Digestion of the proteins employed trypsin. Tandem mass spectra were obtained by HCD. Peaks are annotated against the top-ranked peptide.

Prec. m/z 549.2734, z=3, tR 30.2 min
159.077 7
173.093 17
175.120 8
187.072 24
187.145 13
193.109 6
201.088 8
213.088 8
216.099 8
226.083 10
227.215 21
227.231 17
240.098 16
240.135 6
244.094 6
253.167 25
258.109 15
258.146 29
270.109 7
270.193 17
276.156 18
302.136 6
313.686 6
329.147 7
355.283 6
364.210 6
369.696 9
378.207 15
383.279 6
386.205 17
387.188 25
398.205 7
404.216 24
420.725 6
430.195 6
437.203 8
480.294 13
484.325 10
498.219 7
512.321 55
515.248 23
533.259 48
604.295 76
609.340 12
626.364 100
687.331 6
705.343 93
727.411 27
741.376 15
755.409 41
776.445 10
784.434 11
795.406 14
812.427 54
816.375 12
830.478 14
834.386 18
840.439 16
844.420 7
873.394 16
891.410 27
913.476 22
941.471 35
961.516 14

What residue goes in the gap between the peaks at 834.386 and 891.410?
Spacing 57.024 -> glycine (G), residue mass 57.021.

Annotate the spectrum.
y2 at 276.156, y3 at 404.216, y4 at 533.259, y5 at 604.295, y6 at 705.343, y7 at 834.386, y8 at 891.410, b2 at 270.193, b3 at 383.279, b4 at 512.321, b5 at 626.364, b5^2+ at 313.686, b6 at 755.409, b6^2+ at 378.207, b7 at 812.427, b8 at 941.471, y2-H2O at 258.146, y3-H2O at 386.205, y3-NH3 at 387.188, y4-H2O at 515.248, y6-H2O at 687.331, y7-H2O at 816.375, y8-H2O at 873.394, y8-H2O^2+ at 437.203, b2-NH3 at 253.167, b5-NH3 at 609.340, b6-NH3^2+ at 369.696, b7-NH3 at 795.406, b7-NH3^2+ at 398.205, a3 at 355.283, a4 at 484.325, a6 at 727.411, a7 at 784.434, a8 at 913.476, internal EG-CO at 159.077, internal TA at 173.093, internal EG at 187.072, internal AE at 201.088, internal EN-CO at 216.099, internal EN-H2O at 226.083, internal EQ-H2O at 240.098, internal EN at 244.094, internal EQ at 258.109, internal ETA at 302.136, internal AEQ at 329.147, internal TAEQ at 430.195

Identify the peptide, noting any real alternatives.
IRLENEGETAEQEK
Confidence in the match: 0.99

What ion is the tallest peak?
What appears at m/z 626.364 is b5, namely the first 5 residues (IRLEN), charge 1+.

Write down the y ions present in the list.
y2, y3, y4, y5, y6, y7 and y8.

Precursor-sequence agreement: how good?
m/z (calc) = 549.2724; error = +1.7 ppm.

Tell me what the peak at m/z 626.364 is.
Assignment for m/z 626.364: b5, i.e. the first 5 residues (IRLEN), charge 1+.